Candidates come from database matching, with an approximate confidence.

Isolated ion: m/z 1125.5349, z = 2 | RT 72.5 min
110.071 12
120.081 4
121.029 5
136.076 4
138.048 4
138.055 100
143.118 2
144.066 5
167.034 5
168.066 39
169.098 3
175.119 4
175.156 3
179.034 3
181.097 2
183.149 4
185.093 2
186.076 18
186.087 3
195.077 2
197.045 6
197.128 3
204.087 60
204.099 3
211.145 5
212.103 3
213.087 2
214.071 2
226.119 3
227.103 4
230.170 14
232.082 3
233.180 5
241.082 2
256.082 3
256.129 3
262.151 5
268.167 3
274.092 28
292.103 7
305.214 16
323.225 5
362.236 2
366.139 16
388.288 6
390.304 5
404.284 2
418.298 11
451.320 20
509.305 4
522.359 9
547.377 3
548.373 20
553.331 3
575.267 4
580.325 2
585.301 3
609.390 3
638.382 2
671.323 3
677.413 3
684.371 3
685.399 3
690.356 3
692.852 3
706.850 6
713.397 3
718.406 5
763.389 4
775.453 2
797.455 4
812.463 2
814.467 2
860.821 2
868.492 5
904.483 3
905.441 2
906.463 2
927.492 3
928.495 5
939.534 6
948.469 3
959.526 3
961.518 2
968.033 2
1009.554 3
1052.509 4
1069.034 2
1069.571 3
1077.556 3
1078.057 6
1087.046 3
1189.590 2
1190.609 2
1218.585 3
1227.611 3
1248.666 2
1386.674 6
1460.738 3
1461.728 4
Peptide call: [TMTpro]-GFGFVDFNS[Phospho]EEDAK[TMTpro] (prob. 0.90)
PTMs: a TMTpro tag on the N-terminus, phosphorylation on S9 and a TMTpro tag on K14; Chemical formula: C86[13C]14H147N18[15N]4O34P; Error: +0.6 ppm; Bond coverage: 7 of 13; Source protein: Nucleolin (NCL, P19338); Position in protein: 611-624; Protein's organism: Homo sapiens; Neutral mass: 2249.055 Da
Assignments: Imm-F (120.081); cleaved tag (305.214); b1+ (362.236); y1+ (451.320); b2+ (509.305); y2+ (522.359); a4+ (685.399); b4+ (713.397); b5+ (812.463); b6+ (927.492); b10-H3PO4+ (1386.674)

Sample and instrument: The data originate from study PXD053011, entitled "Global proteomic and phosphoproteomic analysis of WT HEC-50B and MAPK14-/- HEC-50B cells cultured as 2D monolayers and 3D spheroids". In terms of species, the sample is from Homo sapiens. Peptides were generated by digestion with trypsin. Spectra were recorded on Orbitrap Exploris 480 using HCD fragmentation.